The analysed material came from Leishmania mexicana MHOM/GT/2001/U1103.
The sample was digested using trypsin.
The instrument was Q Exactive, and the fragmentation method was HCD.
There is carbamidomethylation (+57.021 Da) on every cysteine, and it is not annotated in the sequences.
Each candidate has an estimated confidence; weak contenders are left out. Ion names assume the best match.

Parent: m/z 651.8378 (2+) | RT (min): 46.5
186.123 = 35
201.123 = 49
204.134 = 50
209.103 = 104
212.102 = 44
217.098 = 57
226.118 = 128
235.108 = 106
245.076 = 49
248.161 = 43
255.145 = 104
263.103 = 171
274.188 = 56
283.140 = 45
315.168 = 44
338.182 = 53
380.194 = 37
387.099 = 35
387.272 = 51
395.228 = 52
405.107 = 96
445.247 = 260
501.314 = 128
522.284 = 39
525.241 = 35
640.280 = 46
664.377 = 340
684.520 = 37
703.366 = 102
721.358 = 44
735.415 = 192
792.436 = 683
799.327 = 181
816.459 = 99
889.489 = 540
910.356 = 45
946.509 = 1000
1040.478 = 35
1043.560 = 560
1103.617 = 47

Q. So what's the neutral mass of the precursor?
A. 1301.661 Da, which is the difference m/z − 1.00728 multiplied by 2.

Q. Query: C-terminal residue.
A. R = arginine.

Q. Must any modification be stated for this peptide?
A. Negative.

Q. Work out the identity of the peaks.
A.
m/z 212.102: GPG internal
m/z 226.118: PGA internal
m/z 235.108: AY internal
m/z 274.188: y2
m/z 283.140: GPGA internal
m/z 380.194: PGPGA internal
m/z 387.272: y3
m/z 445.247: y8 2+
m/z 501.314: y4
m/z 522.284: y10 2+
m/z 664.377: y5
m/z 735.415: y6
m/z 792.436: y7
m/z 889.489: y8
m/z 946.509: y9
m/z 1043.560: y10

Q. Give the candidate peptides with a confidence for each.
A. AGMPGPGAYNLVR - 0.99

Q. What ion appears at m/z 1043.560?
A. At m/z 1043.560 the ion is y10, which denotes the last 10 residues (PGPGAYNLVR), charge 1+.